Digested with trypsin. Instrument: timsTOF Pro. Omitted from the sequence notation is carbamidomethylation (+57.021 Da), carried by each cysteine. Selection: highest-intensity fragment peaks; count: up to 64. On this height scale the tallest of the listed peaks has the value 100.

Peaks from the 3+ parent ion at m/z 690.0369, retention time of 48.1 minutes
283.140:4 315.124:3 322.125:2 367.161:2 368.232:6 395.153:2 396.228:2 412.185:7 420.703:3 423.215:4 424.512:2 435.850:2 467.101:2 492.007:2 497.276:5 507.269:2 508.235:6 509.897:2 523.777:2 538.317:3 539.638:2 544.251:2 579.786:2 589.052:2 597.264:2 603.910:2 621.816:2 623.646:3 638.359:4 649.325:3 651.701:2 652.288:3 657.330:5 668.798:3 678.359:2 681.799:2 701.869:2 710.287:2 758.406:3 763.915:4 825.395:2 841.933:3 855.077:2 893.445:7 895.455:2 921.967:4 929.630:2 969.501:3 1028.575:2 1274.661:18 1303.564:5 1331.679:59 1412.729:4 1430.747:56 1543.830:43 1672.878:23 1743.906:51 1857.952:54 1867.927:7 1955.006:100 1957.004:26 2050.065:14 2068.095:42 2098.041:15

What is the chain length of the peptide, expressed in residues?
Residue count: 19.

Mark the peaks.
y8+ at 893.445 | y11+ +PQR at 1274.661 | y12+ +G at 1331.679 | y13+ +V at 1430.747 | y14+ +I at 1543.830 | y15+ +E at 1672.878 | y16+ +A at 1743.906 | y17+ +N at 1857.952 | y18+ +P at 1955.006 | y13-H2O+ at 1412.729 | y18-NH3++ at 969.501 | b5-NH3+ at 508.235 | b17-NH3++ at 895.455 | parent+ at 2068.095 | int(PNA) at 283.140 | int(PNAE) at 412.185

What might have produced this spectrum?
1. LPNAEIVGPQRPSYGINSR | 0.99

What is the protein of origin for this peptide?
Complement factor H like 3 (A0A8C2G2I9, Cyprinus carpio), residues 376 to 394; it is shared, with other genes numbering 5.